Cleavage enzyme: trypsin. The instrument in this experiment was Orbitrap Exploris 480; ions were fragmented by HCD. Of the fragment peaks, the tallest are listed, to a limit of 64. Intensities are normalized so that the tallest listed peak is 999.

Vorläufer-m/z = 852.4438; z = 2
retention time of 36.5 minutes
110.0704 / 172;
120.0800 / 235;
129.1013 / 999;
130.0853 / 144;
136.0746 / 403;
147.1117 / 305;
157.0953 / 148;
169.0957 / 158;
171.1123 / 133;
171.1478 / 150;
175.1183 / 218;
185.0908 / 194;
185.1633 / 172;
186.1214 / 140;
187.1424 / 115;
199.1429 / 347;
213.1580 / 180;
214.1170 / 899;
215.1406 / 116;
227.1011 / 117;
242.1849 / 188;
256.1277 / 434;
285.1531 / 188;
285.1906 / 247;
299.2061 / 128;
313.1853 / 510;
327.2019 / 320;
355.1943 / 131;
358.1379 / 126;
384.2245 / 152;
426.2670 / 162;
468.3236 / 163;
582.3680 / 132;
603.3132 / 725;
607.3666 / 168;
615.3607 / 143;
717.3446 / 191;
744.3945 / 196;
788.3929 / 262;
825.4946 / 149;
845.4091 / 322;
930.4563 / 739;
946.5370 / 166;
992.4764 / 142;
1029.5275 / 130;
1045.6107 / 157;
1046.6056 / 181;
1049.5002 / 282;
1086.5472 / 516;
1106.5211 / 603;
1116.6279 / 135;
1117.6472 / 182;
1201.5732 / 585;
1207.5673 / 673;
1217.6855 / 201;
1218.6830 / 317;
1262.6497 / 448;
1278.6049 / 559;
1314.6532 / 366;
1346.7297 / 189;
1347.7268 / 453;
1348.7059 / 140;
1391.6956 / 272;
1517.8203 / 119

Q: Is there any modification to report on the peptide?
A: None to report.

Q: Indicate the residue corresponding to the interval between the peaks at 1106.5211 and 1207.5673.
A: The residue mass of threonine (T) is 101.0477, which matches the gap of 101.0462.

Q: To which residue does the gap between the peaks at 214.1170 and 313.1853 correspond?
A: Observed difference: 99.0683. Matching residue: valine (V). Residue mass: 99.0684.

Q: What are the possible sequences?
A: GGVVLATGGFGANPEMVK
Confidence: almost certain, 99%

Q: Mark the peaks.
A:
147.1117: y1
603.3132: y5
788.3929: y7
845.4091: y8
992.4764: y9
1049.5002: y10
1106.5211: y11
1207.5673: y12
1278.6049: y13
1391.6956: y14
214.1170: b3
313.1853: b4
426.2670: b5
129.1013: y1-18
130.0853: y1-17
186.1214: a3
285.1906: a4
358.1379: internal PEM
120.0800: imm F
Another precursor seems to contribute: RVVINKDTTTIIDGVGEEAAIQGR, 3+, precursor 852.46. Ions: y1 175.1183, b4 468.3236, b5 582.3680, y7 744.3945, y9 930.4563, y10 1029.5275, y11 1086.5472, y12 1201.5732, y13 1314.6532